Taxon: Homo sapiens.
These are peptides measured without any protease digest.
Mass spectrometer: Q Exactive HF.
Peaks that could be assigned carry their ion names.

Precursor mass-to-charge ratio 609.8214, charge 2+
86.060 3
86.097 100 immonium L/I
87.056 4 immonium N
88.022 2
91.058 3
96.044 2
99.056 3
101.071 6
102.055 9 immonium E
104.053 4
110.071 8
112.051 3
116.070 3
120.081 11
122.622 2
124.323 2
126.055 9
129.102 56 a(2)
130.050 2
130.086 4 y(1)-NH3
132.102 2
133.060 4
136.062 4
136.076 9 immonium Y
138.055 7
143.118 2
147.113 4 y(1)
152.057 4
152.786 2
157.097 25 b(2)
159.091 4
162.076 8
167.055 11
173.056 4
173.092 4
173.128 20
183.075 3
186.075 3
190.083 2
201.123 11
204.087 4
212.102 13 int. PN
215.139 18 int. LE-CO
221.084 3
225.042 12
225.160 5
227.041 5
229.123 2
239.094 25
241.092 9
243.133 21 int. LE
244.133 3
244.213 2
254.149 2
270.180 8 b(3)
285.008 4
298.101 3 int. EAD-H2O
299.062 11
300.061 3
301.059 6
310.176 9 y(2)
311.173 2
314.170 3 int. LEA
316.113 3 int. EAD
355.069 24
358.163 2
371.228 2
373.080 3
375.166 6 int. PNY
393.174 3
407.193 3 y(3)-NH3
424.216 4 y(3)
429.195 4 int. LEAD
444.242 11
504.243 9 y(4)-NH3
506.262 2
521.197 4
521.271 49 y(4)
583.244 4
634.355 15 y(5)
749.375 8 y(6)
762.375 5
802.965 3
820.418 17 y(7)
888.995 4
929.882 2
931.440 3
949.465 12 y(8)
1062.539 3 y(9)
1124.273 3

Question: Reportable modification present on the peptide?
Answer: None to report.

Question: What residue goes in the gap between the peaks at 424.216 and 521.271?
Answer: The residue mass of proline (P) is 97.053, which matches the gap of 97.055.

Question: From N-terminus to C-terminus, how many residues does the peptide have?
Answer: It has 11 residues.

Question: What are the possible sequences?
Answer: GVLEADLPNYK
Confidence: 99%

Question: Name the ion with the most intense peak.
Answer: m/z 86.097 represents immonium L/I, namely the immonium ion of leucine or isoleucine.